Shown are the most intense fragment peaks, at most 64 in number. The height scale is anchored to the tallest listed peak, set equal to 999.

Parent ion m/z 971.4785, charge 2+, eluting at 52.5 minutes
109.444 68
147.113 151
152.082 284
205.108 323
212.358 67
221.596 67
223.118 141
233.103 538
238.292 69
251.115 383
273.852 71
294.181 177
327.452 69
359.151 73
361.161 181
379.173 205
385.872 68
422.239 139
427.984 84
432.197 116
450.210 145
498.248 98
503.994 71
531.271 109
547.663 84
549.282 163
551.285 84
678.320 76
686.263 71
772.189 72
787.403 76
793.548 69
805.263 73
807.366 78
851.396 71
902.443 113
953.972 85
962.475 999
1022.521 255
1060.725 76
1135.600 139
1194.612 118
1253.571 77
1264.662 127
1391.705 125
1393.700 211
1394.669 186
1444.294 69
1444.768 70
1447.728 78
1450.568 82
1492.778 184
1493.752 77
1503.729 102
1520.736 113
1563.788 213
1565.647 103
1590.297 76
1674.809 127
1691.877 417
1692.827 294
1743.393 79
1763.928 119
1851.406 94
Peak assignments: 962.475 p-H2O++, 233.103 b2-H2O, 1691.877 y14, 251.115 b2, 152.082 a1, 1022.521 y8, 1563.788 y13, 1393.700 y11, 379.173 b3, 1492.778 y12, 361.161 b3-H2O, 294.181 y2, 549.282 b5, 147.113 y1, 450.210 b4, 223.118 a2, 1135.600 y9, 422.239 y3, 1264.662 y10, 1674.809 y14-NH3, 1391.705 b12, 432.197 b4-H2O, 902.443 b8-H2O, 1520.736 b13, 531.271 b5-H2O, 551.285 y4, 807.366 b7, 678.320 b6
Shortlist:
- (ac)-HAQAVEELTEQLEQFK, very strong
Formula: C85H132N22O30 | Error: -2.8 ppm | Source protein: Myosin-11 (MYH11, P35749) | Location: 1201-1216 | Species: Homo sapiens | Measured neutral mass: 1940.942 Da | Order not shown by the fragments: H1-A2, T9-L12

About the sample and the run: Source organism: Homo sapiens. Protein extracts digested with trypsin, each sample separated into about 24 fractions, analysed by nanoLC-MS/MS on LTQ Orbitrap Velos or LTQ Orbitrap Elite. The proteins had been digested by trypsin. Ions fragmented via HCD.